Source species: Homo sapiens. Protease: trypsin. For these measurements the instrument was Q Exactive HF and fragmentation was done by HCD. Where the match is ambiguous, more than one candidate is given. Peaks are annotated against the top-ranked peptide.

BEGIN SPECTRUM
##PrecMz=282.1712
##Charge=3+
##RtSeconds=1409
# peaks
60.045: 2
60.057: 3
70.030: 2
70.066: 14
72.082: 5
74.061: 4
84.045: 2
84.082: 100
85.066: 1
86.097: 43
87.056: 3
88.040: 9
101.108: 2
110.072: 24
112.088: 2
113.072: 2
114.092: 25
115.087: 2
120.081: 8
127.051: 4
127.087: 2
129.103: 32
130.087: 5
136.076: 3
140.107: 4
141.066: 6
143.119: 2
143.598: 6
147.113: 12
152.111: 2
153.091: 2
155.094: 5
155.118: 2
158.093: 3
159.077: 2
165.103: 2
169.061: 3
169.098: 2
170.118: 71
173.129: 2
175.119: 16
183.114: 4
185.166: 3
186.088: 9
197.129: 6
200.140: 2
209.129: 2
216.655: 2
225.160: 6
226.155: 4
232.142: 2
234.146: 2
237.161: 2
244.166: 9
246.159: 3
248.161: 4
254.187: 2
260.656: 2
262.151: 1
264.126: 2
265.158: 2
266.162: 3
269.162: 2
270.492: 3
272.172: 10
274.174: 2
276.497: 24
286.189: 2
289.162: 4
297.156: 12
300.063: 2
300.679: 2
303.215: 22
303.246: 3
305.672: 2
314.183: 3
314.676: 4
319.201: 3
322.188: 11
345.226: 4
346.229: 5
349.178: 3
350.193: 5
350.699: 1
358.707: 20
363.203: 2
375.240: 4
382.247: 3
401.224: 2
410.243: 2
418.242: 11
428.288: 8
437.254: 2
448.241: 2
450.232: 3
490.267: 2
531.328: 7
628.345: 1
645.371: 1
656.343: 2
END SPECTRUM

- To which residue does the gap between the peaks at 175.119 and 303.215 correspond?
  The gap amounts to 128.096; the matching residue is lysine (K) at residue mass 128.095.

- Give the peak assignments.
  84.082 -> imm(K-NH3), 86.097 -> imm(L/I), 87.056 -> imm(N), 88.040 -> imm(D), 101.108 -> a(1), 112.088 -> imm(R-NH3), 143.598 -> y(2)-NH3++, 152.111 -> y(2)++, 158.093 -> y(1)-NH3, 175.119 -> y(1), 183.114 -> b(2)-NH3, 200.140 -> b(2), 276.497 -> precursor-NH3+++, 286.189 -> a(3), 297.156 -> b(3)-NH3, 303.215 -> y(2), 314.183 -> b(3), 314.676 -> y(5)-NH3++, 350.193 -> y(6)-NH3++, 358.707 -> y(6)++, 410.243 -> b(4)-NH3, 418.242 -> y(3), 531.328 -> y(4), 628.345 -> y(5)-NH3, 645.371 -> y(5)

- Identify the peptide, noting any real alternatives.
  KANLDKR
Assignment confidence: 0.99

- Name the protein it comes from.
  eIF5-mimic protein 1 (BZW2, Q9Y6E2), residues 209 to 215.

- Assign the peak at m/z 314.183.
  The signal at m/z 314.183 is annotated b(3): the first 3 residues (KAN), charge 1+.

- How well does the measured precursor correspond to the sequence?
  The theoretical value, m/z 282.1715, yields a relative error of -1.0 ppm.